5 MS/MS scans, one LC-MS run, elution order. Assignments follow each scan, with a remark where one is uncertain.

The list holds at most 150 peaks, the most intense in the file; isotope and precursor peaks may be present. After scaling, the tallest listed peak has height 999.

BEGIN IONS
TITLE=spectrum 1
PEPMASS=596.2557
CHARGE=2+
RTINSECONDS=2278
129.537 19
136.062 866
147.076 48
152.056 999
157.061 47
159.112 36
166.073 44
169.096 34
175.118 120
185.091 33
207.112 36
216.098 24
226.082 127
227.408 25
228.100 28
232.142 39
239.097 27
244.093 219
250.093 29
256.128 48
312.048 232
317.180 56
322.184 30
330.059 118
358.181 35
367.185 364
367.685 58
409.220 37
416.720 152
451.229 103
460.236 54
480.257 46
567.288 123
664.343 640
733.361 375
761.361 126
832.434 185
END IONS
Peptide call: SSSVS[Phospho]PSASFR (very high, 99%)
Bond coverage: 6 of 10
Fragment assignments:
147.076  a2
157.061  b2-H2O
175.118  y1
185.091  internal PS
244.093  b3-H2O
256.128  internal PSA
322.184  y2
367.185  y7-H3PO4++
367.685  y7-H3PO4++ isotope
409.220  y3
416.720  y8-H3PO4++
460.236  y9-H3PO4++
480.257  y4
567.288  y5
664.343  y6
733.361  y7-H3PO4
832.434  y8-H3PO4

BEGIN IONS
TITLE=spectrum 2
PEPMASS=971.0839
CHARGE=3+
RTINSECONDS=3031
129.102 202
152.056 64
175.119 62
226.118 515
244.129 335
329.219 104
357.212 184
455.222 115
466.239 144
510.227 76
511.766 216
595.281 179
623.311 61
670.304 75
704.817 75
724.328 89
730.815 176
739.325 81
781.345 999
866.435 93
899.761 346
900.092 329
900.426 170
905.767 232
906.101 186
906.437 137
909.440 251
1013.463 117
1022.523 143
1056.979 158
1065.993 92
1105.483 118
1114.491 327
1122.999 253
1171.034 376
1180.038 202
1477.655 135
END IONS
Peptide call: GSVILDSGHLS[Phospho]TASS[Phospho]SDDLKGEEGSFR (very low, 20%); or GSVILDSGHLSTAS[Phospho]S[Phospho]SDDLKGEEGSFR (very low, 20%); or GSVILDSGHLST[Phospho]ASS[Phospho]SDDLKGEEGSFR (very low, 10%); or GSVILDSGHLSTAS[Phospho]SS[Phospho]DDLKGEEGSFR (very low, 10%)
Same sequence; the site is what is uncertain.
Fragment assignments for the first candidate:
175.119  y1
226.118  b3-H2O
244.129  b3
329.219  a4
357.212  b4
455.222  y8++
466.239  y4
511.766  y9++
595.281  y5
670.304  y12++
704.817  y13-H3PO4++
724.328  y6
781.345  y7
866.435  b9
909.440  y8
1022.523  y9

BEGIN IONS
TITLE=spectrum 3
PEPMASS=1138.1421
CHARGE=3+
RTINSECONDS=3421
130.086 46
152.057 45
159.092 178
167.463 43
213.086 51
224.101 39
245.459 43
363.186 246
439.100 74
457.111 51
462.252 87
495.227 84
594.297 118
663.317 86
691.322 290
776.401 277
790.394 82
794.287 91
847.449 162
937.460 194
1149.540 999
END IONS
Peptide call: ASAGHAVS[Phospho]IAQDDAGADDWETDPDFVNDVSEK (high, 85%)
Bond coverage: 8 of 31
Fragment assignments:
130.086  y1-NH3
159.092  W immonium
213.086  internal DP
363.186  y3
462.252  y4
495.227  b6
594.297  b7
663.317  b8-H3PO4
691.322  y6
776.401  b9-H3PO4
790.394  y7
937.460  y8
1149.540  y10

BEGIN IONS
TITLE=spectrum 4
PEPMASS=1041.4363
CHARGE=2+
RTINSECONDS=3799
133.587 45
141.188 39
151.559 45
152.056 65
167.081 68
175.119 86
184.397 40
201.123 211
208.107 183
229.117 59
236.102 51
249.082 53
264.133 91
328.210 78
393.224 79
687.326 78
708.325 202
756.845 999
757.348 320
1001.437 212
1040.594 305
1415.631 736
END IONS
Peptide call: DLSSS[Phospho]PPGPYGQEMYAFR (low, 55%); or DLSS[Phospho]SPPGPYGQEMYAFR (very low, 15%); or DLS[Phospho]SSPPGPYGQEMYAFR (very low, 15%)
Same sequence; the site is what is uncertain.
Fragment assignments for the first candidate:
175.119  y1
201.123  a2
229.117  b2
393.224  y3
687.326  y5
708.325  y12++
756.845  y13++
757.348  y13++ isotope
1001.437  y8
1415.631  y12

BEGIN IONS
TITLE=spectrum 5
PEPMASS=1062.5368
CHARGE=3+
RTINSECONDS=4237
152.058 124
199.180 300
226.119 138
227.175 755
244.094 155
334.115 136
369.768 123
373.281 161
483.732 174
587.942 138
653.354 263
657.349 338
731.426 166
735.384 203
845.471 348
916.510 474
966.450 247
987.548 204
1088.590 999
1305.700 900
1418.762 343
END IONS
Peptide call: LLIPERDPLEEIAESS[Phospho]PQTAANSAAELLK (moderate, 75%); or LLIPERDPLEEIAES[Phospho]SPQTAANSAAELLK (very low, 15%)
Same sequence; the site is what is uncertain.
Fragment assignments for the first candidate:
199.180  a2
226.119  internal PQ
227.175  b2
373.281  y3
653.354  b11++
657.349  y13++
731.426  y7
735.384  y15-H3PO4++
845.471  y8
916.510  y9
987.548  y10
1088.590  y11
1305.700  b11

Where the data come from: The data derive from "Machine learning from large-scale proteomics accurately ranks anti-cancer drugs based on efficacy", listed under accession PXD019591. Species: Homo sapiens. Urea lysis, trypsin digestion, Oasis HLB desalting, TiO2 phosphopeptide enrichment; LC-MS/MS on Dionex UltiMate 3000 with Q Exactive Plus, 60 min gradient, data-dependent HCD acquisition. Recorded for this sample: material: cancer cell line. The protease used was trypsin. Recorded on Q Exactive Plus.